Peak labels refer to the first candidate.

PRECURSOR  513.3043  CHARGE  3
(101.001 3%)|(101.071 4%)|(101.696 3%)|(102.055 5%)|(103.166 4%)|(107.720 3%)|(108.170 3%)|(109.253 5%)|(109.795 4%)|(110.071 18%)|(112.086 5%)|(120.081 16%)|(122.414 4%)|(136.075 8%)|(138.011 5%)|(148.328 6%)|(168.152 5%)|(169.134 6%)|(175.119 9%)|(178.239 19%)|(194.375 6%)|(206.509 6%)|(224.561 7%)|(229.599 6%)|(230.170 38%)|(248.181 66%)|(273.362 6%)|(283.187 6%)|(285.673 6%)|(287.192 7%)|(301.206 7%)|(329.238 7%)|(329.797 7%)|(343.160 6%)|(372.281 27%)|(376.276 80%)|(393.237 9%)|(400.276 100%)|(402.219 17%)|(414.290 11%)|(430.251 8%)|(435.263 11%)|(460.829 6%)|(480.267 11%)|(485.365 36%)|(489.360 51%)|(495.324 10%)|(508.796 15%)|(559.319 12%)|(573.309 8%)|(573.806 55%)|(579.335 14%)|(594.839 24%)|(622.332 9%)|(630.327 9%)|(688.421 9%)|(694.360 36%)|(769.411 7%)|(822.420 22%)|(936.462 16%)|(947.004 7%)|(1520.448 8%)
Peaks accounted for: y1 (376.276), y2 (489.360), b1 (393.237), b2 (480.267), b3 (579.335), b4 (694.360), b5 (822.420), b6 (936.462), int(VDQ) (343.160), Imm-Q (101.071), Imm-Y (136.075), whole tag (230.170)
Peptide: [TMT6plex]-YSVDQNLLK[TMT6plex]
P(correct): 99%
Modified residues: a TMT 6/10/11-plex tag on the N-terminus and a TMT 6/10/11-plex tag on K9 | Error: -0.4 ppm | Cleavages seen: 8 of 8 | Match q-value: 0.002 | Protein match: Thimet oligopeptidase (THOP1, A0ABI7YAK7) | Position in protein: 348-356 | Species: Felis catus | Observed mass: 1536.891 Da | Order not fixed by the main ion series: none

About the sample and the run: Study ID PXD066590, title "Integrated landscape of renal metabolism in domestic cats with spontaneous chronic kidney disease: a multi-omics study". Sampled organism(s): Felis catus. The study profiles metabolic reprogramming in the kidneys of domestic cats with spontaneous chronic kidney disease, comparing healthy controls, early-stage (IRIS 1/2) and late-stage (IRIS 3/4) CKD. Renal cortex and medulla proteomes were measured with TMT 6-plex multiplexing, with pooled reference channels in every set, alongside serum metabolomics and tissue RNA-seq. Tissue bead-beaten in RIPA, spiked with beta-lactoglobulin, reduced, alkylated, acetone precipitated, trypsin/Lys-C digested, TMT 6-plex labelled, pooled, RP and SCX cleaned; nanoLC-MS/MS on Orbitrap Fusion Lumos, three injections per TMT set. Experimental condition: material: kidney medulla. Digestion protease: trypsin. For these measurements the instrument was Orbitrap Fusion Lumos.